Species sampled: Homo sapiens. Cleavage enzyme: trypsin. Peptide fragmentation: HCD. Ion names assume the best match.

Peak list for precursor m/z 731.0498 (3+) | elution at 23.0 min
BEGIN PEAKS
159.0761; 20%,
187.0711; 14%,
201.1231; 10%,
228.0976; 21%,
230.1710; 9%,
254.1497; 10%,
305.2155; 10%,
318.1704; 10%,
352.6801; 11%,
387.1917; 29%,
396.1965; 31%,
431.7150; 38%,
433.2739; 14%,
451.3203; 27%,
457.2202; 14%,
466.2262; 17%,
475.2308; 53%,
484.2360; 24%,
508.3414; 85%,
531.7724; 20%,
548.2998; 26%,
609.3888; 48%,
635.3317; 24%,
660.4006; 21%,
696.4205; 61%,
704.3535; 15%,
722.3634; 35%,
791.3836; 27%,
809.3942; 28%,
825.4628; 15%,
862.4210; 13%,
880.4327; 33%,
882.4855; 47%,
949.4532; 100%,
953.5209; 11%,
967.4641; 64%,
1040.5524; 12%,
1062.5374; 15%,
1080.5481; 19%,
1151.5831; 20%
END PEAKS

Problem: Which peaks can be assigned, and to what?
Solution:
- y1, 451.32
- y2, 508.34
- y3, 609.39
- y4, 696.42
- y5, 825.46
- y6, 882.49
- y7, 953.52
- y8, 1040.55
- b1, 433.27
- b2, 548.30
- b3, 635.33
- b4, 722.36
- b5, 809.39
- b6, 880.43
- b7, 967.46
- b8, 1080.55
- b9, 1151.58
- b4-H2O, 704.35
- b5-H2O, 791.38
- b6-H2O, 862.42
- b7-H2O, 949.45
- b8-H2O, 1062.54
- int. SA, 159.08
- int. GE, 187.07
- int. SL, 201.12
- intact tag, 305.22

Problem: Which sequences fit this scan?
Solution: (+304.21)-QDSSSASLASAGESTGK(+304.21)
Confidence in the match: 99%